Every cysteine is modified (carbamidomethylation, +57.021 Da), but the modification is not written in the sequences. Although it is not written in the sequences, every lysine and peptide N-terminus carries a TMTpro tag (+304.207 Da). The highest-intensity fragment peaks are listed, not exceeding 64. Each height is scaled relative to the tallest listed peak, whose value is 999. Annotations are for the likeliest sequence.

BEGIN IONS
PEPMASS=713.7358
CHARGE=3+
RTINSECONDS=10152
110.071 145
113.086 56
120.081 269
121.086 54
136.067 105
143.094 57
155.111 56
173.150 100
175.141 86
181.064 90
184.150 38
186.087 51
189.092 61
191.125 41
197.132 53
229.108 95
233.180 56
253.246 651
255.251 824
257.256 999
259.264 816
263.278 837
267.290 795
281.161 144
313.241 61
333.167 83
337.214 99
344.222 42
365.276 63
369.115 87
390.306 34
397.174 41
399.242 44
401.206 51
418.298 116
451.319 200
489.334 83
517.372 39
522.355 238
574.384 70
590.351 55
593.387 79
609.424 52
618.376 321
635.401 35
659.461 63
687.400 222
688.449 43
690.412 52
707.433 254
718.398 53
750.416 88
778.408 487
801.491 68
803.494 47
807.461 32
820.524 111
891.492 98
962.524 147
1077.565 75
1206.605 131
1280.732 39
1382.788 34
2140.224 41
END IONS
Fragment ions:
ion	m/z
y1+ +K	451.319
y2+ +A	522.355
y3+ +A	593.387
y4+ +N	707.433
y5+ +I	820.524
b1+ +I	418.298
b2+ +A	489.334
b3+ +E	618.376
b4+ +C	778.408
b5+ +L	891.492
b6+ +A	962.524
b7+ +D	1077.565
b8+ +E	1206.605
y4-NH3+	690.412
y5-NH3+	803.494
a1+	390.306
a4+	750.416
Peptide call: IAECLADELINAAK, 99%
Modifications: only the fixed ones | Formula: C81[13C]14H161N19[15N]4O29S | Monoisotopic mass: 2138.1902 Da | Intensity explained: 24% | Neutral mass: 2138.186 Da | Peptide ends: one end was not made by the enzyme

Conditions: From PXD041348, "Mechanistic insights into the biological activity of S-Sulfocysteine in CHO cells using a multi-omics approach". The sample was sourced from Cricetulus griseus. Recorded for this sample: run type: fraction series; strain: CHO-K1 GS; material: cells; extract: tryptic peptides, high pH reversed-phase fraction; fraction: fraction 3. Proteolytic enzyme: trypsin. These spectra were measured on timsTOF Pro.